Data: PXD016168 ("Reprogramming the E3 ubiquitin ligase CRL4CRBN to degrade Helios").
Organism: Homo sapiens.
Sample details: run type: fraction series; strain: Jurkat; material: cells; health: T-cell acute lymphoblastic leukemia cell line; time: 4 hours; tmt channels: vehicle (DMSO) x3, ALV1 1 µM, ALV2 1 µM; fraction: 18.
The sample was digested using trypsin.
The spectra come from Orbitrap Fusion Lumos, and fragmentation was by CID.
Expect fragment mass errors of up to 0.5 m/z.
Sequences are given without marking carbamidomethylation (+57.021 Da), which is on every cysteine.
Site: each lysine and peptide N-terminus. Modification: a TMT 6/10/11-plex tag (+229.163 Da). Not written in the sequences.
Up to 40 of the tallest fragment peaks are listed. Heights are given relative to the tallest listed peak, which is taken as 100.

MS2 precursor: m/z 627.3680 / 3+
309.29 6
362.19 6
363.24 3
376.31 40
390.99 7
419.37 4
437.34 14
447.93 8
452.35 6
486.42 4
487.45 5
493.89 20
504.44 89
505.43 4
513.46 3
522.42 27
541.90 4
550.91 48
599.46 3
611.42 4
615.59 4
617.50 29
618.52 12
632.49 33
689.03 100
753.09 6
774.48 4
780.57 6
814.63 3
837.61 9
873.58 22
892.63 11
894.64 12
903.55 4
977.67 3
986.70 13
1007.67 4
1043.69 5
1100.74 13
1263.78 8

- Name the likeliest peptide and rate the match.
  VSSVDGVLGGYIQK (0.99)

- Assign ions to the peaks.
  309.29 (y3++), 376.31 (y1+), 390.99 (y4++), 419.37 (y5++), 437.34 (b7++), 447.93 (y6++), 486.42 (y2-H2O+), 487.45 (y2-NH3+), 493.89 (b8++), 504.44 (y2+), 505.43 (y2+ 13C), 513.46 (b9-H2O++), 522.42 (b9++), 541.90 (b10-H2O++), 550.91 (b10++), 599.46 (y3-H2O+), 617.50 (y3+), 618.52 (y3+ 13C), 632.49 (b11++), 689.03 (b12++), 753.09 (b13++), 774.48 (b6+), 780.57 (y4+), 837.61 (y5+), 873.58 (b7+), 894.64 (y6+), 986.70 (b8+), 1007.67 (y7+), 1043.69 (b9+), 1100.74 (b10+), 1263.78 (b11+)